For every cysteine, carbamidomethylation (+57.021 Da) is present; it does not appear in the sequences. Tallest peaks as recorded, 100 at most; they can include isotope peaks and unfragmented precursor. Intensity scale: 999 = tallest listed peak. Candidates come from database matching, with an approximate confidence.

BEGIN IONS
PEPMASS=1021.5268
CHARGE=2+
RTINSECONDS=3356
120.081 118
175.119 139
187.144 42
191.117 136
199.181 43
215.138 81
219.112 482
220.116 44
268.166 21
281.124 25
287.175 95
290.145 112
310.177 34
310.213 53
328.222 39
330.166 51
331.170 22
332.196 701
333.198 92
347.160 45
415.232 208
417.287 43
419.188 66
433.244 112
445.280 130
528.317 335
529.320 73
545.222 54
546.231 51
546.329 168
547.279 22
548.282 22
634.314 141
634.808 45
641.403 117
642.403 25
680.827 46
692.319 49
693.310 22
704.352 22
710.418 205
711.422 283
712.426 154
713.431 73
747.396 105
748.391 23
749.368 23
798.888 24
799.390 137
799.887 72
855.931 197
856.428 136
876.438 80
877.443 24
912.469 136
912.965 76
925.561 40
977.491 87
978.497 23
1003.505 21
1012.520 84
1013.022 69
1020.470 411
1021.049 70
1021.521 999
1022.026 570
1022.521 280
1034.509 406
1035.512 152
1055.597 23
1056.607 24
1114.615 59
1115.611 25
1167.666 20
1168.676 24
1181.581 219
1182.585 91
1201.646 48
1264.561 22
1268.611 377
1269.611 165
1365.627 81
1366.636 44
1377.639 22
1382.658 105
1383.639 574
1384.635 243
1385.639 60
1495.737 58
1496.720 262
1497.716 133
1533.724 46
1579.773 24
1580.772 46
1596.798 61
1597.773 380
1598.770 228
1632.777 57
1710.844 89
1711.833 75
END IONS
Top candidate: AFIITIN(deam)SFGTELSKEDR - 50% or AFIITLN(deam)SFGTELSKEDR - 50%
The I/L forms fit the peaks equally well.
Neutral mass: 2041.039 Da
Fragment ions (top candidate): imm. F at 120.08; y1 at 175.12; IT-CO internal at 187.14; a2 at 191.12; IT internal at 215.14; b2 at 219.11; b2 iso1 at 220.12; y2 at 290.15; IIT-H2O internal at 310.21; IIT internal at 328.22; TIN(deam) internal at 330.17; TIN(deam) internal iso1 at 331.17; b3 at 332.20; b3 iso1 at 333.20; a4 at 417.29; y3 at 419.19; b4 at 445.28; b5-H2O at 528.32; b5-H2O iso1 at 529.32; b5 at 546.33; y4 at 547.28; y5 at 634.31; y11^2 at 634.81; b6-H2O at 641.40; b6-H2O iso1 at 642.40; y12^2 at 692.32; y6 at 747.40; y14^2 at 799.39; y14^2 iso1 at 799.89; y15^2 at 855.93; y15^2 iso1 at 856.43; y7 at 876.44; y7 iso1 at 877.44; y16^2 at 912.47; y16^2 iso1 at 912.97; y8 at 977.49; y8 iso1 at 978.50; parent-H2O^2 at 1012.52; parent-H2O^2 iso1 at 1013.02; parent^2 at 1021.52; parent^2 iso1 at 1022.03; parent^2 iso2 at 1022.52; y9 at 1034.51; y9 iso1 at 1035.51; y10 at 1181.58; y10 iso1 at 1182.59; y11 at 1268.61; y11 iso1 at 1269.61; y12-H2O at 1365.63; y12-H2O iso1 at 1366.64; y12 at 1383.64; y12 iso1 at 1384.64; y12 iso2 at 1385.64; y13 at 1496.72; y13 iso1 at 1497.72; y14-H2O at 1579.77; y14 at 1597.77; y14 iso1 at 1598.77; y15 at 1710.84; y15 iso1 at 1711.83

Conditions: The sample analysed here came from Homo sapiens. Protein digestion was performed with trypsin. Fragmentation method: HCD.